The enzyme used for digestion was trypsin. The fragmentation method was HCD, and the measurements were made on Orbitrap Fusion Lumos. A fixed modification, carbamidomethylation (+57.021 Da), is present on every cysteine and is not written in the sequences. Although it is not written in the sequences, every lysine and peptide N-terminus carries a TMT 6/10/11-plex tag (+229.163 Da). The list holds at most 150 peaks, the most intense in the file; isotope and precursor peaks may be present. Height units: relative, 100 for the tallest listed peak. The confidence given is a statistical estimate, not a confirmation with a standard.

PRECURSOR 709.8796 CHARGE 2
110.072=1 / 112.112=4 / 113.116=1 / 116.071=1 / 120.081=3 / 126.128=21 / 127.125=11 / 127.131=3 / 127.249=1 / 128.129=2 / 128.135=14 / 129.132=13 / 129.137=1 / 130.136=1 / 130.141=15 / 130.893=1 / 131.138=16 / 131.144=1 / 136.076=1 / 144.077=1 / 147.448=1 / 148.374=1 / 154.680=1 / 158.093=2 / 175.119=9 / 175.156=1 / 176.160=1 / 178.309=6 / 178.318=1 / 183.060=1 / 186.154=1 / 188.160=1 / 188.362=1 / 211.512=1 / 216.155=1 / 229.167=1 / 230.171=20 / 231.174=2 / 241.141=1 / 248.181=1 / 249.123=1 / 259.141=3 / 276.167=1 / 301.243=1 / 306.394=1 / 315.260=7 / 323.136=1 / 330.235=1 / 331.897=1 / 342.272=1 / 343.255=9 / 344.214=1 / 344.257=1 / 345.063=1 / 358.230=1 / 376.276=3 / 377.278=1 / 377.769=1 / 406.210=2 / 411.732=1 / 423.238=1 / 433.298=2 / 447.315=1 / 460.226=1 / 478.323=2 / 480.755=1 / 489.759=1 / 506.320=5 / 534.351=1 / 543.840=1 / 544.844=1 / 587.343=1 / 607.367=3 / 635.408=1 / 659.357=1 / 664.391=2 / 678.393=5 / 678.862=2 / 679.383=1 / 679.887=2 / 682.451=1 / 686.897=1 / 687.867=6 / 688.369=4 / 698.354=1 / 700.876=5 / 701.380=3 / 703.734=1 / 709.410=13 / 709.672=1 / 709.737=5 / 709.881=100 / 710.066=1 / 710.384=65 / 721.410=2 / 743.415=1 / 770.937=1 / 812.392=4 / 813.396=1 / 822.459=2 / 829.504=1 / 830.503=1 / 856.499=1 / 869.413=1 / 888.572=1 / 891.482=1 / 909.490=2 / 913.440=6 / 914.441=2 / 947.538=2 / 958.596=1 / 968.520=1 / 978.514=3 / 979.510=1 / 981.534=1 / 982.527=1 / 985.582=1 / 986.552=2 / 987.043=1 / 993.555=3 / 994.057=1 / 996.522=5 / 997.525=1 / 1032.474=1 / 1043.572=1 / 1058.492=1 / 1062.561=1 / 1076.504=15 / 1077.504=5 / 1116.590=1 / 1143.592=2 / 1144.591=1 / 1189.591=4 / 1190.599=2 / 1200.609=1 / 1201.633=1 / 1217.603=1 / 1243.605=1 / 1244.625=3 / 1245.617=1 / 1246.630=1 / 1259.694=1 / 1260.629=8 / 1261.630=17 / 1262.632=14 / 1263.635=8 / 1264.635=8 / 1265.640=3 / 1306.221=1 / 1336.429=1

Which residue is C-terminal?
That is arginine (R).

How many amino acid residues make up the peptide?
11 amino acid residues.

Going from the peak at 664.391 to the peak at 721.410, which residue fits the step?
The gap comes to 57.019. The residue that fits is glycine (G), residue mass 57.021.

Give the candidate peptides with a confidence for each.
LYTGGTSSFTR (99%)

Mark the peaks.
120.081 is imm(F), 126.128 is reporter ion, 127.125 is reporter ion, 127.131 is reporter ion, 128.129 is reporter ion, 128.135 is reporter ion, 129.132 is reporter ion, 129.137 is reporter ion, 130.136 is reporter ion, 130.141 is reporter ion, 131.138 is reporter ion, 131.144 is reporter ion, 136.076 is imm(Y), 158.093 is y1-NH3, 175.119 is y1, 230.171 is tag ion, 231.174 is tag ion M+1, 249.123 is int(FT), 259.141 is y2-NH3, 276.167 is y2, 315.260 is a1, 343.255 is b1, 344.257 is b1 M+1, 406.210 is y3-NH3, 423.238 is y3, 478.323 is a2, 506.320 is b2, 607.367 is b3, 664.391 is b4, 698.354 is y6, 700.876 is precursor-H2O²⁺, 701.380 is precursor-H2O²⁺ M+1, 709.881 is precursor²⁺, 710.384 is precursor²⁺ M+1, 721.410 is b5, 812.392 is y8, 813.396 is y8 M+1, 822.459 is b6, 891.482 is b7-H2O, 909.490 is b7, 913.440 is y9, 914.441 is y9 M+1, 978.514 is b8-H2O, 979.510 is b8-H2O M+1, 996.522 is b8, 997.525 is b8 M+1, 1058.492 is y10-H2O, 1076.504 is y10, 1077.504 is y10 M+1, 1143.592 is b9, 1144.591 is b9 M+1

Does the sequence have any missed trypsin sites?
No missed sites.

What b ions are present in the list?
b1, b2, b3, b4, b5, b6, b7, b8 and b9.

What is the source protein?
Isoleucine--tRNA ligase, chloroplastic/mitochondrial (OVA2, Q8RXK8), residues 864 to 874; number of other genes with the same peptide: 3.